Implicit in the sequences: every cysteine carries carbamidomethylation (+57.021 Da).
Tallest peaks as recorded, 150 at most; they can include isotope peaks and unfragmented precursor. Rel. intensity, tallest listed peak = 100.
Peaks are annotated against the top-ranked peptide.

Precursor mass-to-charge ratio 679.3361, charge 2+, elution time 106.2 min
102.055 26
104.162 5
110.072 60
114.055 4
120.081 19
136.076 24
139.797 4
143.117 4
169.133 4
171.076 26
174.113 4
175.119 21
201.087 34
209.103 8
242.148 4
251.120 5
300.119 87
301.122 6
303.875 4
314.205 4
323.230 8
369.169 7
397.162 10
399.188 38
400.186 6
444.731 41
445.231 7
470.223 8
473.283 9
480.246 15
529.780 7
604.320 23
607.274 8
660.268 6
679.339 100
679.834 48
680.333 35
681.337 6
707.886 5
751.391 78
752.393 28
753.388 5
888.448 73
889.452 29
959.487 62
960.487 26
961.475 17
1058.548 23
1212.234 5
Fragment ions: precursor++ = 679.34 | b3 = 300.12 | y6 = 751.39 | y7 = 888.45 | y8 = 959.49 | immonium H = 110.07 | precursor++ M+1 = 679.83 | y7++ = 444.73 | b4 = 399.19 | precursor++ M+2 = 680.33 | internal AE = 201.09 | y7 M+1 = 889.45 | y6 M+1 = 752.39 | b2 = 171.08 | y8 M+1 = 960.49 | immonium E = 102.06 | y5 = 604.32 | y9 = 1058.55 | y1 = 175.12 | immonium F = 120.08 | y8++ = 480.25 | y4 = 473.28 | b6 = 607.27 | b5 = 470.22 | internal AH = 209.10 | y9++ = 529.78 | y7++ M+1 = 445.23 | b3 M+1 = 301.12
Hits:
  (ac)-GAEVAHFMNALR 99%
PTMs: acetylation on the N-terminus; Monoisotopic mass: 1356.6609 Da; Mass error: -2.4 ppm; Explained intensity: 87%; From protein: 5'-nucleotidase (NT5E, P21589); Protein's organism: Homo sapiens; Measured neutral mass: 1356.658 Da

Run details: Species of origin: Homo sapiens. Sample details: material: cultured cells; method: SILAC triplex (light, medium, heavy), Q Exactive HCD DDA; mixed cell types: embryonic stem cells, embryonic stem cell-derived MSC, bone marrow-derived MSC; extract: nuclear protein fraction; fraction: 9. Protein digestion was performed with trypsin. Fragmentation type: HCD.